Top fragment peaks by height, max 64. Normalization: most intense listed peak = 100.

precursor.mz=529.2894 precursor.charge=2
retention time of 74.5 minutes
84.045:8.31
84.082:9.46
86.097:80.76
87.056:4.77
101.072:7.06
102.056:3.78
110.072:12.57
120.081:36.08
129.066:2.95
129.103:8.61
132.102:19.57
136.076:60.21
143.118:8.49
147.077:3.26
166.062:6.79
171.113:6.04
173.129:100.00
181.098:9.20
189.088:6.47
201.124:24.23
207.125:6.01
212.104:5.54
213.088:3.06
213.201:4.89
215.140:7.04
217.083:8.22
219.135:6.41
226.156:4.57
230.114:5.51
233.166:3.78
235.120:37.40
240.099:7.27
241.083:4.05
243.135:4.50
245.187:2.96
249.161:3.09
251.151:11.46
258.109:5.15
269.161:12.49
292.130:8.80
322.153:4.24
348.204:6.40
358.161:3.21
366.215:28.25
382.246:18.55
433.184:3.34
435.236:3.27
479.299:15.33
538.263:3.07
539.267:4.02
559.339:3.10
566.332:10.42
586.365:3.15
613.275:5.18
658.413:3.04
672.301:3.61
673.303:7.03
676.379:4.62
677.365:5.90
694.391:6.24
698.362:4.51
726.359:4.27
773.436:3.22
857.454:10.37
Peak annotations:
ion	m/z
y1 +L	132.102
y2 +L	245.187
y3 +H	382.246
y4 +P	479.299
y5 +S	566.332
y6 +Q	694.391
y7 +Y	857.454
b2 +SL	201.124
y6-H2O	676.379
y6-NH3	677.365
a2	173.129
PH-CO internal	207.125
PH internal	235.120
HL internal	251.151
YQ internal	292.130
SPH internal	322.153
PHL internal	348.204
SPHL internal	435.236
Q-NH3 immonium	84.045
L/I immonium	86.097
Q immonium	101.072
H immonium	110.072
Y immonium	136.076
Peptide call: SLYQSPHLL - 0.99
Modifications: none; Molecular formula: C49H76N12O14; Mass error: +3.6 ppm; Intensity explained: 63%; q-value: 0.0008; From protein: Ras-associating and dilute domain-containing protein (RADIL, Q96JH8); Species: Homo sapiens; Measured neutral mass: 1056.564 Da

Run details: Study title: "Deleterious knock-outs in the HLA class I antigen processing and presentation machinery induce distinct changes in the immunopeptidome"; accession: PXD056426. The analysed material came from Homo sapiens. Sample details: strain: HAP1; material: cultured cells; extract: HLA class I immunopeptides (W6/32 immunoprecipitation). No protease step here; the peptides were measured undigested. Run on Q Exactive HF, fragmented with HCD.